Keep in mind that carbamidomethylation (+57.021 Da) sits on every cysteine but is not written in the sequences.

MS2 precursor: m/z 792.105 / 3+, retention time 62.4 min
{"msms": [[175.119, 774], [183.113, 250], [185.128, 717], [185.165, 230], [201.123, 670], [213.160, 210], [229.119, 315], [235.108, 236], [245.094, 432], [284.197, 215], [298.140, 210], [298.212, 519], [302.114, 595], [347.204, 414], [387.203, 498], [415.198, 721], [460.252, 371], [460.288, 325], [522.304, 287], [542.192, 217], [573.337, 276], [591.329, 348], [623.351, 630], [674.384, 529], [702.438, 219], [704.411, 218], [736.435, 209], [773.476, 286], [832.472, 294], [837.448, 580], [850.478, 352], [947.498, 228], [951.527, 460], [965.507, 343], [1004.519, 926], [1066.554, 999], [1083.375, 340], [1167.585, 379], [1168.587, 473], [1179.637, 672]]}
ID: IALVVDPM(ox)LATGGSM(ox)IATLDLLK (prob. 60%)
Marked peaks: 185.128: b2; 298.212: b3; 702.438: y6; 773.476: y7; 837.448: b8-H2O; 1179.637: b12-H2O
Looks chimeric with: M(ox)KDDEWM(ox)DILDTNLTSIFR (3+, m/z 792.37): 175.119: y1; 522.304: y4; 623.351: y5; 736.435: y6; 850.478: y7; 951.527: y8; 1066.554: y9; 1083.375: b8

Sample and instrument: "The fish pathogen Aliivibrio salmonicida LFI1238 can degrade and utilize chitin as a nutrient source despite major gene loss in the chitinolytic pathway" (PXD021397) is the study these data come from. Source organism: Aliivibrio salmonicida LFI1238. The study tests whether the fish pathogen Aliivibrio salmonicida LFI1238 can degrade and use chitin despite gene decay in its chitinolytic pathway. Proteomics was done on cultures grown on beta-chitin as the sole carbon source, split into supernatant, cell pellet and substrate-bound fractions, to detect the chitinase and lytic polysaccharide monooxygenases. Sample details: strain: LFI1238; medium: minimal medium with 1% beta-chitin as sole carbon source; time: mid-exponential phase. Proteins were cut into peptides with trypsin. Note that the data were acquired on Q Exactive with HCD fragmentation.